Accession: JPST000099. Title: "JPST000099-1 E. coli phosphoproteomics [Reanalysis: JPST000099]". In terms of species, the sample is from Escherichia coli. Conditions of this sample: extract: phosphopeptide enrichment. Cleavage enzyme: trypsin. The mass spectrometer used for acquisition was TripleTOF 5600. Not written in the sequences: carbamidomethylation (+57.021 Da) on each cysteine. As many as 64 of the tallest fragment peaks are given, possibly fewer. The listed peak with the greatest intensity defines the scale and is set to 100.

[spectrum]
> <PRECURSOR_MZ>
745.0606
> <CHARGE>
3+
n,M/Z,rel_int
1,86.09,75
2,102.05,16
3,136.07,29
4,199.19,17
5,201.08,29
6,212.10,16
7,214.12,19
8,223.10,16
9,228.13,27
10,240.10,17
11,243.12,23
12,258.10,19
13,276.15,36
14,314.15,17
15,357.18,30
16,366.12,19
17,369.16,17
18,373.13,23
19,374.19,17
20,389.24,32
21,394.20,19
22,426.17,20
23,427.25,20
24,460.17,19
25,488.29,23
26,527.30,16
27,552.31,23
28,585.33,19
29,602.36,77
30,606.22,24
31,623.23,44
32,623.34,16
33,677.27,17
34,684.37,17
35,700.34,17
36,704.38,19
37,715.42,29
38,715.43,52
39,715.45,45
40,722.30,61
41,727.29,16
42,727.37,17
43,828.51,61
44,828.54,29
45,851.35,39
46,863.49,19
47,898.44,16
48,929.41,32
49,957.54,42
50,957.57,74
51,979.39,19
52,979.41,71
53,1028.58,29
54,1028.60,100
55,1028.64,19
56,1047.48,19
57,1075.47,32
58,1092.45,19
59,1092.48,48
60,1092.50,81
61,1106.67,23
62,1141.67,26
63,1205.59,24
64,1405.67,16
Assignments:
mz,ion
276.15,y2
389.24,y3
602.36,y5
715.43,y6
828.51,y7
957.57,y8
1028.60,y9
1141.67,y10
623.23,b5
722.30,b6
851.35,b7
979.41,b8
1092.48,b9
1205.59,b10
1405.67,b12
585.33,y5-NH3
606.22,b5-NH3
1075.47,b9-NH3
223.10,a2
214.12,internal NV
357.18,internal EQV
373.13,internal DEQ
460.17,internal SDEQ
Candidate: YSDEQVEQLLAELLNVLEK
Probability: 0.99
PTMs: none
Chemical formula: C99H161N23O35
Monoisotopic mass: 2232.1525 Da
Matched intensity: 48%
Cleavages seen: 12 of 18
Source protein: UPF0352 protein YejL (yejL, P0AD26)
Location: 7-25
Observed mass: 2232.160 Da
Order taken from the database: Y1-Q5, N15-V16, E18-K19